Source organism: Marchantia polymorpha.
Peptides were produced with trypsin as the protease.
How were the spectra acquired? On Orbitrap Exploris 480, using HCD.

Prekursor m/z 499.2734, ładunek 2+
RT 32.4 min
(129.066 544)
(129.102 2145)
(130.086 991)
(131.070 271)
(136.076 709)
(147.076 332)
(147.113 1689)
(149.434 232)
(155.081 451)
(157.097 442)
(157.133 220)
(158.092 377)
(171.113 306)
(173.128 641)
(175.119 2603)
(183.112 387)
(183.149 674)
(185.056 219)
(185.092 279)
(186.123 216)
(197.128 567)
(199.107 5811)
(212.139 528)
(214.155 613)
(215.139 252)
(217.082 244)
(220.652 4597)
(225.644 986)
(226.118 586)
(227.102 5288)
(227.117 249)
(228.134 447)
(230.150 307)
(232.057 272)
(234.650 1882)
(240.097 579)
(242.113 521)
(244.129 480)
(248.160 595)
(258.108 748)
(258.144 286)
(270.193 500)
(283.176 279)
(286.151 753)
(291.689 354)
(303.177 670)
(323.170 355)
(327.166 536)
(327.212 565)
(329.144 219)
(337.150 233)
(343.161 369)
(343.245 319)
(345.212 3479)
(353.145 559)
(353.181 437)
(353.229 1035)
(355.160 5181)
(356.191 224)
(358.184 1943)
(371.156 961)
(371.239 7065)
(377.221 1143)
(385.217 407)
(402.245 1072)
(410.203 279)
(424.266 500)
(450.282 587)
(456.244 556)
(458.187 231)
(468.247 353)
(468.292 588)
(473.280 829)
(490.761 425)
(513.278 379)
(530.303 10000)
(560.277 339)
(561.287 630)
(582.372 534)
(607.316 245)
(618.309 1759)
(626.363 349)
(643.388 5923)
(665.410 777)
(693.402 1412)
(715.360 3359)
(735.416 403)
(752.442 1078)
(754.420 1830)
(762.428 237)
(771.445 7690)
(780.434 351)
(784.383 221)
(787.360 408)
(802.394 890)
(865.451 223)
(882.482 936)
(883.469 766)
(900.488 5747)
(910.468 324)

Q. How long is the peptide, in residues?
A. It contains 9 residues.

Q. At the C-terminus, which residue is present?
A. R, arginine.

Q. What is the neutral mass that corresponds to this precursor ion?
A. Subtract 1.00728 from the m/z and multiply the result by 2: 996.532 Da.

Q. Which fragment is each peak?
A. 175.119 y1+; 303.177 y2+; 402.245 y3+; 473.280 y4+; 530.303 y5+; 643.388 y6+; 771.445 y7+; 900.488 y8+; 227.102 b2+; 355.160 b3+; 468.247 b4+; 158.092 y1-NH3+; 286.151 y2-NH3+; 385.217 y3-NH3+; 513.278 y5-NH3+; 626.363 y6-NH3+; 754.420 y7-NH3+; 882.482 y8-H2O+; 883.469 y8-NH3+; 337.150 b3-H2O+; 199.107 a2+; 327.166 a3+; 490.761 prec-NH3++; 129.066 int GA; 171.113 int IG; 228.134 int VQ; 240.097 int EQ-H2O; 258.108 int EQ; 356.191 int GAVQ

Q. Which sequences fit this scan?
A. {"PEQIGAVQR": "99%"}

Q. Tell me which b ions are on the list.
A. b2, b3 and b4.

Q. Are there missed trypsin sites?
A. None were missed.

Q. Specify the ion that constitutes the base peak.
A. mz=530.303; ion=y5+; description=the last 5 residues (GAVQR), charge 1+